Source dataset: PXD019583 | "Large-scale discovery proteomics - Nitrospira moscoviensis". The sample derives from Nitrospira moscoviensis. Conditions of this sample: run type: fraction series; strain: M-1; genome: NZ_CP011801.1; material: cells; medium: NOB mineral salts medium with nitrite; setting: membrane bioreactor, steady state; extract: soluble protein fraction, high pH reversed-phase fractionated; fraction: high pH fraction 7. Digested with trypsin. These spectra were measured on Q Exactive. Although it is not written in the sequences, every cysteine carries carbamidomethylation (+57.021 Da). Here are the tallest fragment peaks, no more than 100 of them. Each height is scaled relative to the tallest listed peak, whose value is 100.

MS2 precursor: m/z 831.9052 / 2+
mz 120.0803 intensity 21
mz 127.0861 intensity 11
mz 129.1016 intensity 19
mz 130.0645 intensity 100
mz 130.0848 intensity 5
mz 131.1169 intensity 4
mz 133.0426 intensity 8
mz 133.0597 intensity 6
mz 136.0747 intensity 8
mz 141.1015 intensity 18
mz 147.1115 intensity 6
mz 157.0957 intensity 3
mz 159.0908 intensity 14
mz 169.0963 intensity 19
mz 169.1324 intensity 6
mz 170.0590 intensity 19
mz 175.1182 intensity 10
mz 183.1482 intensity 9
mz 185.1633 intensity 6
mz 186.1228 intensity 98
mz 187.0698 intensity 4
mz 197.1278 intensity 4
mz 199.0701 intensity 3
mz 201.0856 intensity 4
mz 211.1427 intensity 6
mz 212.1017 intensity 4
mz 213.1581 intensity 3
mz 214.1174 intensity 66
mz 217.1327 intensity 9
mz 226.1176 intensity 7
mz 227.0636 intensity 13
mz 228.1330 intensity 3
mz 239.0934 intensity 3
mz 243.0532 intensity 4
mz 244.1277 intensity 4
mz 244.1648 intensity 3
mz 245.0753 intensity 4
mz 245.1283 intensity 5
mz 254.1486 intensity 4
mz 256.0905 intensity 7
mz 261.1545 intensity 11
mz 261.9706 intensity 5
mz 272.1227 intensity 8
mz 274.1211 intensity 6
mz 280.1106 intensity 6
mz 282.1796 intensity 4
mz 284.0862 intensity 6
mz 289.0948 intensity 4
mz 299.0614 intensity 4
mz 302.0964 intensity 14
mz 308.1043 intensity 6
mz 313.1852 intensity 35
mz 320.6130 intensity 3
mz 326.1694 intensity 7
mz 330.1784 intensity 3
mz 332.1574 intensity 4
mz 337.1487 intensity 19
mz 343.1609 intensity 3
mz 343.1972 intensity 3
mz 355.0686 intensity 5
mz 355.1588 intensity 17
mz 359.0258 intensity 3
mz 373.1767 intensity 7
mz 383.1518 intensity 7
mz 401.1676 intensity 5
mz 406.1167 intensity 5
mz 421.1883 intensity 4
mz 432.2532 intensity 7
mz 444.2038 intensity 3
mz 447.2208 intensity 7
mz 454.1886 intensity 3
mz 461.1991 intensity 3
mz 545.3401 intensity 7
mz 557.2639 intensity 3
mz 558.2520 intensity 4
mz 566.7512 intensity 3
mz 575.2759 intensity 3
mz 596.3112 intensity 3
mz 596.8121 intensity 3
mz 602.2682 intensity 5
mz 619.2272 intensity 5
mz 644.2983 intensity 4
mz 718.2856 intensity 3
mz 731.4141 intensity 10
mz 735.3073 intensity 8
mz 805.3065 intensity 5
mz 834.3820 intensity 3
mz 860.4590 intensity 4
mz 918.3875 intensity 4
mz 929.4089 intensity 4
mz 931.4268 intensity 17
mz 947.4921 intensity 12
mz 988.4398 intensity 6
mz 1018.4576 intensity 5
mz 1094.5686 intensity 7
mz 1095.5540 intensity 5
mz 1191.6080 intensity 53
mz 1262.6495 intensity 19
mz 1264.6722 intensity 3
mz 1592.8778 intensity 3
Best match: EDGVAPFSEWLGSLR (confidence 0.99)
Modified residues: none
Elemental formula: C75H111N19O24
Matched intensity: 25%
Cleavages seen: 11 of 14
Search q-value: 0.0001
Protein: Addiction module killer protein (NITMOv2_0924, A0A0K2G8S4)
Location: 16-30
Protein's organism: Nitrospira moscoviensis
Precursor neutral mass: 1661.796 Da
Order taken from the database: E1-D2, G12-L14
Fragment matches: 120.0803 (immonium F), 159.0908 (immonium W), 175.1182 (y1), 227.0636 (b2-H2O), 228.1330 (internal GVA), 245.0753 (b2), 272.1227 (internal DGV), 284.0862 (b3-H2O), 302.0964 (b3), 332.1574 (internal PFS), 343.1609 (internal DGVA), 383.1518 (b4-H2O), 401.1676 (b4), 432.2532 (y4), 454.1886 (b5-H2O), 461.1991 (internal PFSE), 545.3401 (y5), 596.3112 (y10 2+), 596.8121 (y10 2+ M+1), 731.4141 (y6), 860.4590 (y7), 947.4921 (y8), 1094.5686 (y9), 1191.6080 (y10), 1262.6495 (y11)